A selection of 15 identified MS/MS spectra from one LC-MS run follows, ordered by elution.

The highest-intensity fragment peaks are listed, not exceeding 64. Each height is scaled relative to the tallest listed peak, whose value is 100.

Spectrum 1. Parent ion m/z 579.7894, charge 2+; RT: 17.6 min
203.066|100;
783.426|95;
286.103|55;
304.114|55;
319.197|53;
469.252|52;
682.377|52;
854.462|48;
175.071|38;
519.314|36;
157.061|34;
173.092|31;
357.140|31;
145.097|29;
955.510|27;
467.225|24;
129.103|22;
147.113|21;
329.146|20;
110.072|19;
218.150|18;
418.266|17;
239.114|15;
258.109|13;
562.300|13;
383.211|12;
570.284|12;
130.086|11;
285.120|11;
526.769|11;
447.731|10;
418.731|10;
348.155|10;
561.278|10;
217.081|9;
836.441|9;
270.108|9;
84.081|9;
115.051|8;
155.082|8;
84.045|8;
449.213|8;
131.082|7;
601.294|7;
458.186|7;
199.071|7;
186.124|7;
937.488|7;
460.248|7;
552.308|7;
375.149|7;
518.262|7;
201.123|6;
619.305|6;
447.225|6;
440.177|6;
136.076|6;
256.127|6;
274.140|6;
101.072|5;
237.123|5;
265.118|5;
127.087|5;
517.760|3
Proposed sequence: SDTATYTVTAK via the M+1 peak, high
Modifications: none | Elemental formula: C49H80N12O20 | Intensity explained: 75% | Cleavages seen: 9 of 10 | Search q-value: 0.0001 | Organism: Psylliodes chrysocephalus
Fragment annotation: 84.081 = imm(K-NH3), 129.103 = y1-H2O, 130.086 = y1-NH3, 136.076 = imm(Y), 145.097 = internal TA-CO, 147.113 = y1, 155.082 = internal TA-H2O, 173.092 = internal TA, 175.071 = a2, 199.071 = internal DT-H2O, 201.123 = y2-NH3, 203.066 = b2, 217.081 = internal DT, 218.150 = y2, 237.123 = internal TY-CO, 256.127 = internal TAT-H2O, 265.118 = internal TY, 274.140 = internal TAT, 286.103 = b3-H2O, 304.114 = b3, 319.197 = y3, 357.140 = b4-H2O, 375.149 = b4, 383.211 = y7-H2O^2+, 418.266 = y4, 418.731 = y8-H2O^2+, 458.186 = b5-H2O, 469.252 = y9-H2O^2+, 519.314 = y5, 526.769 = y10-H2O^2+, 570.284 = precursor-H2O^2+, 682.377 = y6, 783.426 = y7, 854.462 = y8, 955.510 = y9

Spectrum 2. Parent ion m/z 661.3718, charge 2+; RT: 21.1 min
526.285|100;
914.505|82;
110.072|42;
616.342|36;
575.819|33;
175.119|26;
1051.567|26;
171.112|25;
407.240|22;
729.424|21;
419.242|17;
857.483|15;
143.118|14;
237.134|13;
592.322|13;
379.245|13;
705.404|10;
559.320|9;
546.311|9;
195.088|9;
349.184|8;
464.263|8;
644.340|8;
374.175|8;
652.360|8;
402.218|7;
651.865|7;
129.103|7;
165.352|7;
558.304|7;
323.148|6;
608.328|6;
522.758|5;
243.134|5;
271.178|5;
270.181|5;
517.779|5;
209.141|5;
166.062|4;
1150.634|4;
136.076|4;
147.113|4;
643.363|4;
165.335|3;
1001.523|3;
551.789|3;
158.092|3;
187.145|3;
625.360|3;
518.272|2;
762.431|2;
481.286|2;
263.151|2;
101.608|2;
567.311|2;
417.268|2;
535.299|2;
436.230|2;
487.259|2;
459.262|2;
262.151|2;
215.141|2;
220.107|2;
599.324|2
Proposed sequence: AVVHGQIGPISSR via the M+1 peak, high
Modifications: none | Elemental formula: C57H97N19O17 | Intensity explained: 80% | Cleavages seen: 11 of 12 | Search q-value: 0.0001 | Organism: Psylliodes chrysocephalus
Fragment annotation: 110.072 = imm(H), 143.118 = a2, 158.092 = y1-NH3, 171.112 = b2, 175.119 = y1, 195.088 = internal HG, 209.141 = internal VH-CO, 237.134 = internal VH, 262.151 = y2, 270.181 = b3, 323.148 = internal HGQ, 349.184 = y3, 379.245 = a4, 407.240 = b4, 436.230 = internal HGQI, 464.263 = b5, 526.285 = y10^2+, 559.320 = y5, 567.311 = y11-NH3^2+, 575.819 = y11^2+, 592.322 = b6, 616.342 = y6, 625.360 = y12^2+, 651.865 = precursor-H2O^2+, 652.360 = precursor-NH3^2+, 705.404 = b7, 729.424 = y7, 762.431 = b8, 857.483 = y8, 914.505 = y9, 1051.567 = y10, 1150.634 = y11

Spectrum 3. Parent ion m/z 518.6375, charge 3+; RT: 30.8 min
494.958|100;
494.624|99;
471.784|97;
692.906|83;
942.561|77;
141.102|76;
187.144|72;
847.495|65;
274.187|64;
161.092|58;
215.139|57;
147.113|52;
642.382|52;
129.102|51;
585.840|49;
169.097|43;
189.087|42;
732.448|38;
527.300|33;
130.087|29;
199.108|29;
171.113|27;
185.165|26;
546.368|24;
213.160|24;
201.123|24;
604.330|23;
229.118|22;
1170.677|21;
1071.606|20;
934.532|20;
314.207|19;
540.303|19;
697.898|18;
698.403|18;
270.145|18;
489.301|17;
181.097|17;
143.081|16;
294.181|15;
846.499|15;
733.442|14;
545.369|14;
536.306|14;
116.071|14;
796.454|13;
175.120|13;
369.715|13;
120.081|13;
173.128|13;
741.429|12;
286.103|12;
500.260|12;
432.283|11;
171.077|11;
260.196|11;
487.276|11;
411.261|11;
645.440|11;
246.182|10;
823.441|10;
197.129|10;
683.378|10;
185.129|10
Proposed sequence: APTIVEPLKDQTIK via the M+1 peak, high
Modifications: none | Elemental formula: C70H121N17O22 | Intensity explained: 53% | Cleavages seen: 10 of 13 | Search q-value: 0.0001 | Organism: Psylliodes chrysocephalus
Fragment annotation: 129.102 = y1-H2O, 130.087 = y1-NH3, 141.102 = a2, 147.113 = y1, 169.097 = b2, 260.196 = y2, 270.145 = b3, 314.207 = internal TIV, 411.261 = internal PTIV, 471.784 = y8^2+, 489.301 = y4, 494.624 = y13^3+, 494.958 = y13^3+ isotope, 527.300 = y9-H2O^2+, 536.306 = y9^2+, 540.303 = internal PTIVE, 585.840 = y10^2+, 604.330 = y5, 642.382 = y11^2+, 692.906 = y12^2+, 741.429 = y13^2+, 942.561 = y8, 1071.606 = y9, 1170.677 = y10

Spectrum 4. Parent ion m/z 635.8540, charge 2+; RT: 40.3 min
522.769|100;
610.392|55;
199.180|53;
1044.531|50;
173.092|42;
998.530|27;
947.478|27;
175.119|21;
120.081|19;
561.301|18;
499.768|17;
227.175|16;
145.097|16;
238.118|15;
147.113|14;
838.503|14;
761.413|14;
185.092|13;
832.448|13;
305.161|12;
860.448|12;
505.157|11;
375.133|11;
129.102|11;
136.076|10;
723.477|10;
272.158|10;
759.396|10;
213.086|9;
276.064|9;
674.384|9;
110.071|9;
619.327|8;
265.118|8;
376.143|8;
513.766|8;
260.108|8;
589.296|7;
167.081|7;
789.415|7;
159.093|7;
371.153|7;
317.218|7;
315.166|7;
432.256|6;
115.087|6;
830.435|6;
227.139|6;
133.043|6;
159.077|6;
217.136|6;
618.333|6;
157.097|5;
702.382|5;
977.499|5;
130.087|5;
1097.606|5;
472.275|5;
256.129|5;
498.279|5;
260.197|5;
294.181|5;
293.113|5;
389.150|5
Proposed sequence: LIPS(fo)ASIEVTGR, fairly high
Modifications: formylation on S4 | Elemental formula: C55H95N15O19 | Intensity explained: 40% | Cleavages seen: 8 of 11 | Organism: Psylliodes chrysocephalus
Fragment annotation: 175.119 = y1, 199.180 = a2, 227.175 = b2, 272.158 = internal ASI, 371.153 = internal PS(fo)AS, 432.256 = y4, 513.766 = y10-H2O^2+, 522.769 = y10^2+, 561.301 = y5, 674.384 = y6, 761.413 = y7, 832.448 = y8, 947.478 = y9, 1044.531 = y10

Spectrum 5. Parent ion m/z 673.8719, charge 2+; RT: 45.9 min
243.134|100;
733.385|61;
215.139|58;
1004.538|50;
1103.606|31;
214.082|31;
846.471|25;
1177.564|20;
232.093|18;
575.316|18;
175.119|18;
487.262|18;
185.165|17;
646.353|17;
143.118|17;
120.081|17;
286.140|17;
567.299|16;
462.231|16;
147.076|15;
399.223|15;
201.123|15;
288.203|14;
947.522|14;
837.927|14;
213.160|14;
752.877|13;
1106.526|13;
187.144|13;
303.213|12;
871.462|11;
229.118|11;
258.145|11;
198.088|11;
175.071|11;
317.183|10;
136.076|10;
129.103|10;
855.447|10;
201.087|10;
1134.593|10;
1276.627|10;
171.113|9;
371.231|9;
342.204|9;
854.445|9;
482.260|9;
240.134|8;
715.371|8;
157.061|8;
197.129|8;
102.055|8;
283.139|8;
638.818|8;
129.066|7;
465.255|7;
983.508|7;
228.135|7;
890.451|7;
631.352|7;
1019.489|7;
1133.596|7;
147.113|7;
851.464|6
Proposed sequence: LEVGTISAITGER via the M+1 peak, high
Modifications: none | Elemental formula: C57H100N16O21 | Intensity explained: 53% | Cleavages seen: 9 of 12 | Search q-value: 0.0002 | Organism: Psylliodes chrysocephalus
Fragment annotation: 102.055 = imm(E), 175.119 = y1, 201.123 = internal IS, 215.139 = a2, 229.118 = internal EV, 240.134 = internal VGT-H2O, 243.134 = b2, 258.145 = internal VGT, 286.140 = internal EVG, 342.204 = b3, 371.231 = a4, 399.223 = b4, 462.231 = y4, 465.255 = y9-H2O^2+, 482.260 = b5-H2O, 575.316 = y5, 646.353 = y6, 715.371 = y7-H2O, 733.385 = y7, 846.471 = y8, 947.522 = y9, 1004.538 = y10, 1103.606 = y11

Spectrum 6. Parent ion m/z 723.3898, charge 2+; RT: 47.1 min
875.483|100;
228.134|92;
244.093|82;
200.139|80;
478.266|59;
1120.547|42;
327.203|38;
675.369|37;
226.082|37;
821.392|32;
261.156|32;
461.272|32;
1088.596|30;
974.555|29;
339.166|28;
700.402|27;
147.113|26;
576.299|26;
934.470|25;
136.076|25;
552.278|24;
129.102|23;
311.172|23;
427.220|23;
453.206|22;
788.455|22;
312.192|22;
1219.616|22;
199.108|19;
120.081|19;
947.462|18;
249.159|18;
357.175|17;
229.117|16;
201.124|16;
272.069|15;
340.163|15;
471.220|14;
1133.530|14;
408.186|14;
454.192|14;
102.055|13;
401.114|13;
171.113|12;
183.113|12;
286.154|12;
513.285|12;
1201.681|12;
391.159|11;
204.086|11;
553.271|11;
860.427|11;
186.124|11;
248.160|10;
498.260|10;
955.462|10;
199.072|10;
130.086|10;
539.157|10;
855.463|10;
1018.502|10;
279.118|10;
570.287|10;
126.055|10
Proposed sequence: ENLNVSIVDSINK via the M+1 peak, high
Modifications: none | Elemental formula: C61H105N17O23 | Intensity explained: 58% | Cleavages seen: 10 of 12 | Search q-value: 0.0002 | Organism: Psylliodes chrysocephalus
Fragment annotation: 102.055 = a1, 129.102 = y1-H2O, 130.086 = y1-NH3, 147.113 = y1, 183.113 = internal SI-H2O, 200.139 = internal NL-CO, 201.124 = internal SI, 226.082 = b2-H2O, 228.134 = internal NL, 244.093 = b2, 261.156 = y2, 327.203 = internal LNV, 339.166 = b3-H2O, 357.175 = b3, 453.206 = b4-H2O, 454.192 = b4-NH3, 461.272 = y4, 471.220 = b4, 552.278 = b5-H2O, 570.287 = b5, 576.299 = y5, 675.369 = y6, 788.455 = y7, 875.483 = y8, 974.555 = y9, 1088.596 = y10, 1201.681 = y11

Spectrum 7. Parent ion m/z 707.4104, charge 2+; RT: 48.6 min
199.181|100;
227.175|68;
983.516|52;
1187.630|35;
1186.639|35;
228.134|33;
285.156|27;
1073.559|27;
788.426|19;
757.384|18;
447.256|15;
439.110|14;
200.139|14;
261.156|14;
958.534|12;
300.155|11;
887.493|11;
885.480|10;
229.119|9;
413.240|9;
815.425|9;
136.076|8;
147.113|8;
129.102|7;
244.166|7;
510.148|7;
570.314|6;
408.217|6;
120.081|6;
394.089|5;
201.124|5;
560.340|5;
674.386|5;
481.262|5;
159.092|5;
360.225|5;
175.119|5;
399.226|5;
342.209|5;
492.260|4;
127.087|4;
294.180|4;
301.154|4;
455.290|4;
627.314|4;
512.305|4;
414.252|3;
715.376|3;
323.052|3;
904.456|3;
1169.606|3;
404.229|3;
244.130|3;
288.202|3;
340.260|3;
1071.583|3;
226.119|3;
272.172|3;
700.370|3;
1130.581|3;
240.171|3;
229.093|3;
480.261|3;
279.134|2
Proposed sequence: IIIDAVNNLSVNK via the M+1 peak, high
Modifications: none | Elemental formula: C62H109N17O20 | Intensity explained: 63% | Cleavages seen: 11 of 12 | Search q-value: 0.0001 | Organism: Psylliodes chrysocephalus
Fragment annotation: 129.102 = y1-H2O, 147.113 = y1, 199.181 = a2, 200.139 = internal NL-CO, 201.124 = internal LS, 227.175 = b2, 228.134 = internal NL, 229.093 = internal NN, 229.119 = internal ID, 244.130 = y2-NH3, 261.156 = y2, 285.156 = internal AVN, 300.155 = internal IDA, 340.260 = b3, 360.225 = y3, 399.226 = internal IDAV, 413.240 = internal IIDA, 447.256 = y4, 455.290 = b4, 560.340 = y5, 674.386 = y6, 788.426 = y7, 887.493 = y8, 958.534 = y9, 1073.559 = y10, 1169.606 = y11-NH3, 1186.639 = y11

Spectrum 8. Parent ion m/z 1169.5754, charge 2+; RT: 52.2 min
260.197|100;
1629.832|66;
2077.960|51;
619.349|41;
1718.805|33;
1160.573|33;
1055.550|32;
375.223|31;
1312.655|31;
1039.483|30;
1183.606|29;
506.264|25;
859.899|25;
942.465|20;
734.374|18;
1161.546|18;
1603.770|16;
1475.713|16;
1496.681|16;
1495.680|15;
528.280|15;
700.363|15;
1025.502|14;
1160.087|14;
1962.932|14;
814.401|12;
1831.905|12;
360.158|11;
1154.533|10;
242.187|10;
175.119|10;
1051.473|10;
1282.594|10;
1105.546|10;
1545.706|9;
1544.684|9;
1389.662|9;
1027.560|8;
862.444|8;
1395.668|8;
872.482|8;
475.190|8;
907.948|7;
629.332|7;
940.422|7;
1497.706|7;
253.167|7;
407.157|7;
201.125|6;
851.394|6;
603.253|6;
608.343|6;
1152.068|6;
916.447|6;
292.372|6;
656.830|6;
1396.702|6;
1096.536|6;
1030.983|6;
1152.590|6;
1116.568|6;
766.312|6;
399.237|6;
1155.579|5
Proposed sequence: LREETANQLQEYQDLMDIK via the M+1 peak, high
Modifications: none | Elemental formula: C99H161N27O36S | Intensity explained: 74% | Cleavages seen: 15 of 18 | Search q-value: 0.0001 | Organism: Psylliodes chrysocephalus
Fragment annotation: 242.187 = y2-H2O, 253.167 = b2-NH3, 260.197 = y2, 360.158 = internal DLM, 375.223 = y3, 399.237 = b3, 407.157 = internal YQD, 506.264 = y4, 528.280 = b4, 619.349 = y5, 629.332 = b5, 656.830 = b11^2+, 700.363 = b6, 734.374 = y6, 814.401 = b7, 851.394 = b14-NH3^2+, 859.899 = b14^2+, 862.444 = y7, 907.948 = b15-NH3^2+, 916.447 = b15^2+, 942.465 = b8, 1025.502 = y8, 1027.560 = a9, 1030.983 = b17-NH3^2+, 1039.483 = b17^2+, 1055.550 = b9, 1154.533 = y9, 1160.087 = precursor-H2O^2+, 1160.573 = precursor-NH3^2+, 1183.606 = b10, 1282.594 = y10, 1312.655 = b11, 1395.668 = y11, 1475.713 = b12, 1603.770 = b13, 1718.805 = b14, 1831.905 = b15, 1962.932 = b16, 2077.960 = b17

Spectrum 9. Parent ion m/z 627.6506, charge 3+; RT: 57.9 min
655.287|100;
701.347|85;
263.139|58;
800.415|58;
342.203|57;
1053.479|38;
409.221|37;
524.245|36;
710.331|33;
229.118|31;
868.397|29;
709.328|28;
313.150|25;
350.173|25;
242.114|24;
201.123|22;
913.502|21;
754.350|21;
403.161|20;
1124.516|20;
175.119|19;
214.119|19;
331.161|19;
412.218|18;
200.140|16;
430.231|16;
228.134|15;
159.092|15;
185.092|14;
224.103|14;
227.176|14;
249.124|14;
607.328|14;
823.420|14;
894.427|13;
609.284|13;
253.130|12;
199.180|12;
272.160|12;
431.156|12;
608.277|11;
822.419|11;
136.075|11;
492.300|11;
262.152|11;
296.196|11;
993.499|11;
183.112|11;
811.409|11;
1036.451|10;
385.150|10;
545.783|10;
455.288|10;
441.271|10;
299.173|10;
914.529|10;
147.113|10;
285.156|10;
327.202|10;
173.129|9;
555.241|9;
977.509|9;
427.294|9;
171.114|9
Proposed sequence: GTTAVVNLAGQNVMDFSR via the M+1 peak, high
Modifications: none | Elemental formula: C79H130N24O27S | Intensity explained: 35% | Cleavages seen: 11 of 17 | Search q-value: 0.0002 | Organism: Psylliodes chrysocephalus
Fragment annotation: 175.119 = y1, 242.114 = b3-H2O, 262.152 = y2, 272.160 = internal TAV, 299.173 = internal NLA, 313.150 = b4-H2O, 327.202 = internal VNL, 331.161 = b4, 409.221 = y3, 412.218 = b5-H2O, 430.231 = b5, 524.245 = y4, 655.287 = y5, 754.350 = y6, 868.397 = y7, 1036.451 = y9-NH3, 1053.479 = y9, 1124.516 = y10

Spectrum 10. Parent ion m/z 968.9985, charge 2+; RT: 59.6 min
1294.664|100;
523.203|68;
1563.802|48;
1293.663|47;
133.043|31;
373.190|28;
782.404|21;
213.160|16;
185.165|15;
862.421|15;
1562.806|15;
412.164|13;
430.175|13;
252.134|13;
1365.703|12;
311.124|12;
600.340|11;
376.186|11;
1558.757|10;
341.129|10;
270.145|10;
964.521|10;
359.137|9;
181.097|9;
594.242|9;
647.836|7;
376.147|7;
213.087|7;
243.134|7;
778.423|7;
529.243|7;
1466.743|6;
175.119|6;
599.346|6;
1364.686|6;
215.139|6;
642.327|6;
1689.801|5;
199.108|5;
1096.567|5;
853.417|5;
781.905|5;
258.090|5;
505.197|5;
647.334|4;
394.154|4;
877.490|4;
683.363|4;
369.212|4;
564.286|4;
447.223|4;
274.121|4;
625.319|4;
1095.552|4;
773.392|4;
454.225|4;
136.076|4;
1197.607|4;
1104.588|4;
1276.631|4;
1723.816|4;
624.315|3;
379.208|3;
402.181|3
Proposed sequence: VIC(cam)PTAPTMSVTLNAGFR via the M+2 peak, high
Modifications: carbamidomethylation on C3 | Elemental formula: C84H139N23O25S2 | Intensity explained: 61% | Cleavages seen: 11 of 17 | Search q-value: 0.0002 | Organism: Psylliodes chrysocephalus
Fragment annotation: 133.043 = imm(C(cam)), 175.119 = y1, 185.165 = a2, 213.160 = b2, 252.134 = internal PTA-H2O, 270.145 = internal PTA, 341.129 = internal C(cam)PT-H2O, 359.137 = internal C(cam)PT, 373.190 = b3, 379.208 = y3, 430.175 = internal C(cam)PTA, 564.286 = y5, 624.315 = b6-H2O, 625.319 = b6-H2O isotope, 642.327 = b6, 647.334 = y12^2+, 647.836 = y12^2+ isotope, 773.392 = y15-NH3^2+, 778.423 = y7, 781.905 = y15^2+, 782.404 = y15^2+ isotope, 877.490 = y8, 964.521 = y9, 1095.552 = y10, 1276.631 = y12-NH3, 1293.663 = y12, 1294.664 = y12 isotope, 1364.686 = y13, 1562.806 = y15, 1563.802 = y15 isotope

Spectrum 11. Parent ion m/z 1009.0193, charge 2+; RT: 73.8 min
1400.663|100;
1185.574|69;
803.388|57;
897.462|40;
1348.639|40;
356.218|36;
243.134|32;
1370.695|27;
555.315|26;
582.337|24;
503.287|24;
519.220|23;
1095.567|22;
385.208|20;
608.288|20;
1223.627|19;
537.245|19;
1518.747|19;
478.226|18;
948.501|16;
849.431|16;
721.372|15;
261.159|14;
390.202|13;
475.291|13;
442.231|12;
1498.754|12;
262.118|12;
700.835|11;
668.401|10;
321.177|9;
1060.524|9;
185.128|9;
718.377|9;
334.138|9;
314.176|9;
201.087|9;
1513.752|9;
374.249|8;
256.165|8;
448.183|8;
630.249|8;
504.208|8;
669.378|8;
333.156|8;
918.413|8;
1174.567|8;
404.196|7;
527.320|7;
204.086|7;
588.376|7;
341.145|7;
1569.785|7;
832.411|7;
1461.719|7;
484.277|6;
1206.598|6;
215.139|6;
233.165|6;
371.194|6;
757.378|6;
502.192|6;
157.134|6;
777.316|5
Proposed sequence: LELFLPENYPMSPPNVR via the M+1 peak, high
Modifications: none | Elemental formula: C93H142N22O26S | Intensity explained: 33% | Cleavages seen: 8 of 16 | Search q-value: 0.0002 | Organism: Psylliodes chrysocephalus
Fragment annotation: 215.139 = a2, 243.134 = b2, 341.145 = internal PEN, 356.218 = b3, 390.202 = internal ELF, 475.291 = a4, 503.287 = b4, 504.208 = internal PENY, 582.337 = y5, 700.835 = y12^2+, 757.378 = y13^2+, 897.462 = y8, 1060.524 = y9, 1174.567 = y10, 1400.663 = y12, 1513.752 = y13

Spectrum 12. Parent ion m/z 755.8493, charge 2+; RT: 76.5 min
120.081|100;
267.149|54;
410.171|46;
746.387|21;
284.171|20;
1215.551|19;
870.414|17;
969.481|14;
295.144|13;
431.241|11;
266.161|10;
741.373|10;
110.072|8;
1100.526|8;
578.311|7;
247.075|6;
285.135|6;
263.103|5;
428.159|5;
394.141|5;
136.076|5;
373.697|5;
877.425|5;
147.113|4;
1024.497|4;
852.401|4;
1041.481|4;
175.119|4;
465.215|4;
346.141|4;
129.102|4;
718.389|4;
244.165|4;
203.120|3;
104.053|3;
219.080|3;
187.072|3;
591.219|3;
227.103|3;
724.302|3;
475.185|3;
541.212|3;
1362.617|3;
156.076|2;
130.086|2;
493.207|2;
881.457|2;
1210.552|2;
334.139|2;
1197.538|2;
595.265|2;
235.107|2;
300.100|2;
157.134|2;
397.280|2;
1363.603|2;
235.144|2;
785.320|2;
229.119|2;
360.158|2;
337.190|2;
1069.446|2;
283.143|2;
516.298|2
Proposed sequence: FFDMVEYFFHK via the M+1 peak, high
Modifications: none | Elemental formula: C76H96N14O17S | Intensity explained: 79% | Cleavages seen: 10 of 10 | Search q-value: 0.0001 | Organism: Psylliodes chrysocephalus
Fragment annotation: 104.053 = imm(M), 110.072 = imm(H), 120.081 = imm(F), 129.102 = y1-H2O, 130.086 = y1-NH3, 136.076 = imm(Y), 147.113 = y1, 219.080 = internal DM-CO, 229.119 = internal VE, 235.107 = internal FD-CO, 247.075 = internal DM, 263.103 = internal FD, 266.161 = y2-H2O, 267.149 = a2, 284.171 = y2, 285.135 = internal FH, 295.144 = b2, 346.141 = internal DMV, 360.158 = internal MVE, 394.141 = internal FDM, 410.171 = b3, 431.241 = y3, 475.185 = internal DMVE, 541.212 = b4, 578.311 = y4, 595.265 = internal YFFH, 741.373 = y5, 852.401 = y6-H2O, 870.414 = y6, 969.481 = y7, 1100.526 = y8, 1197.538 = y9-H2O, 1215.551 = y9, 1362.617 = y10

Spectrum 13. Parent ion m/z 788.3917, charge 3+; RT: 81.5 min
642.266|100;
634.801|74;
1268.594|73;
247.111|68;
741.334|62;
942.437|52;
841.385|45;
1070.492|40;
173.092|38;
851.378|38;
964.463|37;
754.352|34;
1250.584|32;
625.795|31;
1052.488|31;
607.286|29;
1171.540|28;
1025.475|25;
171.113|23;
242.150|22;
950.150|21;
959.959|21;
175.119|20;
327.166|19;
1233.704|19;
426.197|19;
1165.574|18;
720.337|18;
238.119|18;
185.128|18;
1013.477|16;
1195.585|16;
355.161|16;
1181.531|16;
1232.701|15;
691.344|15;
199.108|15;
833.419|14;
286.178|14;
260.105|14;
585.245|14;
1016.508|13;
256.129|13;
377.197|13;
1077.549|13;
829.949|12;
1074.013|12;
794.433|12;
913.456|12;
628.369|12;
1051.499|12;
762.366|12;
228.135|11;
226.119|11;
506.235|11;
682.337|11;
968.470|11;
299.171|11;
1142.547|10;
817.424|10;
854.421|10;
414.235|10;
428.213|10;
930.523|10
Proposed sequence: LAMQEFM(ox)ILPTGATSFTEAMR via the M+2 peak, fairly high
Modifications: oxidation on M7 | Elemental formula: C103H165N25O32S3 | Intensity explained: 43% | Cleavages seen: 14 of 20 | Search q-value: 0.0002 | Organism: Psylliodes chrysocephalus
Fragment annotation: 175.119 = y1, 185.128 = b2, 238.119 = internal PTG-H2O, 256.129 = internal PTG, 327.166 = internal PTGA, 377.197 = y3, 428.213 = internal PTGAT, 506.235 = y4, 607.286 = y5, 625.795 = y12-H2O^2+, 634.801 = y12^2+, 682.337 = y13-H2O^2+, 691.344 = y13^2+, 720.337 = b6, 754.352 = y6, 841.385 = y7, 942.437 = y8, 1013.477 = y9, 1052.488 = y10-H2O, 1070.492 = y10, 1171.540 = y11, 1250.584 = y12-H2O, 1268.594 = y12

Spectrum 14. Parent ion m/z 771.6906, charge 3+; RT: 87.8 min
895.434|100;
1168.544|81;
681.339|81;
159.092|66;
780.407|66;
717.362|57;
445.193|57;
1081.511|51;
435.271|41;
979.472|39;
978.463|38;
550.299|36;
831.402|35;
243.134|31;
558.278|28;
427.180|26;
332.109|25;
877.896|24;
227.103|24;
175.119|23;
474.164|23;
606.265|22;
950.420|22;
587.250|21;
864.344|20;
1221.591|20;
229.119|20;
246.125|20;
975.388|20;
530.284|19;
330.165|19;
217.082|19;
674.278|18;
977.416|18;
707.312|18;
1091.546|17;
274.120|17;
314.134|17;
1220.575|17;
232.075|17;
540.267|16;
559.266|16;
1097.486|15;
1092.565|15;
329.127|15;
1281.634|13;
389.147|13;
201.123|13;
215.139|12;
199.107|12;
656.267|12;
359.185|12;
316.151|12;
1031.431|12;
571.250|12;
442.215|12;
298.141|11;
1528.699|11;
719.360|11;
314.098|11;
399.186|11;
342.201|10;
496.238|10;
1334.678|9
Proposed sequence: LDSELPESC(cam)ISWDVMDFLR via the M+1 peak, high
Modifications: carbamidomethylation on C9 | Elemental formula: C101H154N24O34S2 | Intensity explained: 67% | Cleavages seen: 14 of 18 | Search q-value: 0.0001 | Organism: Psylliodes chrysocephalus
Fragment annotation: 159.092 = imm(W), 175.119 = y1, 199.107 = internal PE-CO, 201.123 = a2, 215.139 = internal EL-CO, 217.082 = internal SE, 227.103 = internal PE, 229.119 = b2, 243.134 = internal EL, 274.120 = internal C(cam)I, 298.141 = b3-H2O, 314.098 = internal DSE-H2O, 314.134 = internal PES, 316.151 = b3, 330.165 = internal SEL, 332.109 = internal DSE, 389.147 = internal SWD, 427.180 = b4-H2O, 435.271 = y3, 445.193 = b4, 474.164 = internal PESC(cam), 530.284 = a5, 540.267 = b5-H2O, 550.299 = y4, 558.278 = b5, 587.250 = internal PESC(cam)I, 674.278 = internal PESC(cam)IS, 681.339 = y5, 780.407 = y6, 877.896 = y14^2+, 895.434 = y7, 1031.431 = b9, 1081.511 = y8, 1168.544 = y9, 1281.634 = y10, 1528.699 = y12

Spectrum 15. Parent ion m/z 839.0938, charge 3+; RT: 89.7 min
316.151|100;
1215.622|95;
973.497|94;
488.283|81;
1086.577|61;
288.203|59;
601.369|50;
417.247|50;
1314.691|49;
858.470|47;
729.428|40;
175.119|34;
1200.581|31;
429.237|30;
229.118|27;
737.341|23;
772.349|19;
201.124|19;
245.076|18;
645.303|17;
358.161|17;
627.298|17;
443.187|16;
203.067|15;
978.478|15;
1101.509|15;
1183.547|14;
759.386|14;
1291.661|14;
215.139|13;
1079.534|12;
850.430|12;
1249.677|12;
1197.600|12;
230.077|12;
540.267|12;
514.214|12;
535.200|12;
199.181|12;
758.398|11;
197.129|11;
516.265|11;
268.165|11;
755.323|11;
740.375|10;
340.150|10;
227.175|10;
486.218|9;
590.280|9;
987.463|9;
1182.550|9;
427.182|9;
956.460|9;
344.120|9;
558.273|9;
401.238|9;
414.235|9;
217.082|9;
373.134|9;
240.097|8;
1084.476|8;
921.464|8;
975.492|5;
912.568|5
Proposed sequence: SDLLSELNDNVVELDEQLAELR via the M+1 peak, high
Modifications: none | Elemental formula: C106H176N28O42 | Intensity explained: 79% | Cleavages seen: 19 of 21 | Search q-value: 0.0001 | Organism: Psylliodes chrysocephalus
Fragment annotation: 175.119 = y1, 199.181 = internal LL-CO, 201.124 = internal LS, 203.067 = b2, 217.082 = internal SE, 227.175 = internal LL, 229.118 = internal DL, 230.077 = internal ND, 245.076 = internal DE, 288.203 = y2, 316.151 = b3, 340.150 = internal ELD-H2O, 344.120 = internal NDN, 358.161 = internal ELD, 373.134 = internal DEQ, 401.238 = a4, 417.247 = y3, 429.237 = b4, 443.187 = internal NDNV, 486.218 = internal LDEQ, 488.283 = y4, 516.265 = b5, 601.369 = y5, 627.298 = b6-H2O, 645.303 = b6, 729.428 = y6, 758.398 = b7, 858.470 = y7, 956.460 = y8-NH3, 973.497 = y8, 987.463 = b9, 1084.476 = b10-NH3, 1086.577 = y9, 1101.509 = b10, 1183.547 = b11-NH3, 1200.581 = b11, 1215.622 = y10, 1314.691 = y11

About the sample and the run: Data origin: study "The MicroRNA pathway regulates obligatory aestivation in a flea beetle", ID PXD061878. The sample derives from Psylliodes chrysocephalus. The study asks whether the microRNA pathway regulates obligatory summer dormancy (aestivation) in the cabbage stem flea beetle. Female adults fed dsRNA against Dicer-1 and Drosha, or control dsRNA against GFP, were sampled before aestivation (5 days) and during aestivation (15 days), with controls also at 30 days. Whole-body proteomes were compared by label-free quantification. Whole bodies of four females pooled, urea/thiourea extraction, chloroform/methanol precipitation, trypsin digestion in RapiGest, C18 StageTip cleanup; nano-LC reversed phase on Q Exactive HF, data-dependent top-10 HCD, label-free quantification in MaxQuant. Experimental condition: material: whole body, adult females (pool of 4). Protease for the digest: trypsin. Precursor fragmentation: HCD.